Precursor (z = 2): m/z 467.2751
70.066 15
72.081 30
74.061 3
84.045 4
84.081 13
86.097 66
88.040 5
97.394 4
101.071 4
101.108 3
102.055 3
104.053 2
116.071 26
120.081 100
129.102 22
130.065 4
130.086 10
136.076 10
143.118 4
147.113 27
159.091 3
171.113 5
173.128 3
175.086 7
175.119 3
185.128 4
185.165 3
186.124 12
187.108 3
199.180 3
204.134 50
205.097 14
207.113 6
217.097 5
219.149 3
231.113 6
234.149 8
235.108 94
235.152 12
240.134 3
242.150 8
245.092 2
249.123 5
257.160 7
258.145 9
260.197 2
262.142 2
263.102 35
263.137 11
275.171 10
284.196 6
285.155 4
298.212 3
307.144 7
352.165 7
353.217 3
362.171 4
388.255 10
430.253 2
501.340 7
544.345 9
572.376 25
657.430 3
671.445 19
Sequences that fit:
1. DFVALLQK, probability 50%
2. DFVAILQK, probability 50%
The I/L forms fit the peaks equally well.
Labelled peaks for the leading candidate:
* 72.081 = immonium V
* 84.045 = immonium Q-NH3
* 84.081 = immonium K-NH3
* 86.097 = immonium L/I
* 88.040 = a1
* 101.071 = immonium Q
* 101.108 = immonium K
* 120.081 = immonium F
* 129.102 = y1-H2O
* 130.086 = y1-NH3
* 143.118 = VA-CO internal
* 147.113 = y1
* 171.113 = VA internal
* 185.128 = AL internal
* 235.108 = a2
* 242.150 = LQ internal
* 245.092 = b2-H2O
* 257.160 = y2-H2O
* 258.145 = y2-NH3
* 263.102 = b2
* 275.171 = y2
* 284.196 = VAL internal
* 298.212 = ALL internal
* 362.171 = b3
* 388.255 = y3
* 501.340 = y4
* 572.376 = y5
* 671.445 = y6

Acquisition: Source species: Porites lobata. Digest: trypsin. These are HCD spectra acquired on Q Exactive.